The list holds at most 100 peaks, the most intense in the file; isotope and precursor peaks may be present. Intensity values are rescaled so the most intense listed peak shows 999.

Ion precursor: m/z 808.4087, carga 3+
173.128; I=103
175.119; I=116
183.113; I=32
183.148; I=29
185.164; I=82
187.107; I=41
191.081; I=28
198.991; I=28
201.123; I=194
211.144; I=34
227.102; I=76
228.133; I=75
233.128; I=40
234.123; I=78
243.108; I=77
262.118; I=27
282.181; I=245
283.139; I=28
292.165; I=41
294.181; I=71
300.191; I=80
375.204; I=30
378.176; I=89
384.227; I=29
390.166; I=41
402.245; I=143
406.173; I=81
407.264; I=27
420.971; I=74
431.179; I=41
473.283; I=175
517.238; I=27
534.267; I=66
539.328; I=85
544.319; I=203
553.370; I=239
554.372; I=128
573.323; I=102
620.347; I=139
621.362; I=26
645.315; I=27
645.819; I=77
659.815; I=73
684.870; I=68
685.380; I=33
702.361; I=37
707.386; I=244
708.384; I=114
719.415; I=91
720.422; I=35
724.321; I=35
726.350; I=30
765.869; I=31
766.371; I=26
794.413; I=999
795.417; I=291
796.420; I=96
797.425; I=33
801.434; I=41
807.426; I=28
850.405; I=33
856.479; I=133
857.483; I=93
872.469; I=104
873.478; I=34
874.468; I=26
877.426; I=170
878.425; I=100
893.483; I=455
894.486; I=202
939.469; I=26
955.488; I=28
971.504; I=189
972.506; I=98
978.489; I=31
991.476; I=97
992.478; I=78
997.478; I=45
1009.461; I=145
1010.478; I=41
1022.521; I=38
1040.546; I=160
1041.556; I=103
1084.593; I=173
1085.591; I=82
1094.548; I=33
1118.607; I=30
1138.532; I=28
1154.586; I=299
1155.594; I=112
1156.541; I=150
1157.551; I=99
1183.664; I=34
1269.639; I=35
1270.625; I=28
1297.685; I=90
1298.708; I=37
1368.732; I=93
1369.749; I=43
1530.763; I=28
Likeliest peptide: GANYKPYGGTFLNFVSYAAGAVR
Confidence: 0.99
Formula: C113H163N29O31
Monoisotopic mass: 2422.2070 Da
Precursor error: -1.1 ppm
Bonds covered: 14 of 22
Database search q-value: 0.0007
Precursor neutral mass: 2422.204 Da
Labelled peaks:
y1+: 175.12
int(VS): 187.11
int(LN): 228.13
int(NF-CO): 234.12
b3+: 243.11
int(NF): 262.12
int(YK): 292.17
int(FLN): 375.20
a4+: 378.18
y4+: 402.25
b4+: 406.17
y5+: 473.28
b5-NH3+: 517.24
b5+: 534.27
y6+: 544.32
y7+: 707.39
y7+ iso1: 708.38
b14++: 765.87
b14++ iso1: 766.37
y8+: 794.41
y8+ iso1: 795.42
y8+ iso2: 796.42
y8+ iso3: 797.43
b16-NH3++: 850.41
y9+: 893.48
y9+ iso1: 894.49
b10+: 1009.46
y10+: 1040.55
y10+ iso1: 1041.56
b11-H2O+: 1138.53
y11+: 1154.59
y11+ iso1: 1155.59
b11+: 1156.54
b11+ iso1: 1157.55
b12+: 1269.64

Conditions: This one is from Saccharomyces cerevisiae. Sample conditions: material: whole cell lysate, affinity pulldown eluate; medium: YPD; time: mid-exponential phase. The proteins had been digested by trypsin. Data acquired on Q Exactive.